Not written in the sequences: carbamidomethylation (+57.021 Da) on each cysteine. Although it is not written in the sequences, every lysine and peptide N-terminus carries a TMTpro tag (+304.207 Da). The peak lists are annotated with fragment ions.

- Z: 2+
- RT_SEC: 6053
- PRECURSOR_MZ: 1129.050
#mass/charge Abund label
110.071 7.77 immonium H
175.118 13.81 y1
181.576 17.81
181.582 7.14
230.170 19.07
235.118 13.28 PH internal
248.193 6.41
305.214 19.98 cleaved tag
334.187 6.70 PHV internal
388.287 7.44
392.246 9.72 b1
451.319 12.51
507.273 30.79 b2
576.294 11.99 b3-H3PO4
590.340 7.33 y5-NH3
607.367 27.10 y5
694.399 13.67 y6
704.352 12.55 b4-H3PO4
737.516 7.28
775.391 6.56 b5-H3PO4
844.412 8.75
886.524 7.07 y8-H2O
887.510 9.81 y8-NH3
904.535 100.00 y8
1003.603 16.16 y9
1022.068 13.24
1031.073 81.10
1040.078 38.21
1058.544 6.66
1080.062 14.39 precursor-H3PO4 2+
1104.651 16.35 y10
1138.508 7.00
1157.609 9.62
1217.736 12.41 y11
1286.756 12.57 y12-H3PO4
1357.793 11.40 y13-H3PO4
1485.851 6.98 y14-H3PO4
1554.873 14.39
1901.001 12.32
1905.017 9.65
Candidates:
* SDS[Phospho]QAS[Phospho]LTVPLSPHVVR (confidence 99%)
Modifications: phosphorylation on S3 and phosphorylation on S6 | Chemical formula: C85[13C]7H156N24[15N]2O35P2 | Theoretical neutral mass: 2256.0877 Da | Matched intensity: 58% | Protein match: Guanine nucleotide exchange protein SMCR8 (Smcr8, Q3UMB5) | Residues: 486-502

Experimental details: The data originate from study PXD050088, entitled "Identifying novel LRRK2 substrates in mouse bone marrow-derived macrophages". Source species: Mus musculus. Sample conditions: material: bone marrow-derived macrophages. Protease for the digest: trypsin. Spectra were recorded on Orbitrap Eclipse using HCD fragmentation.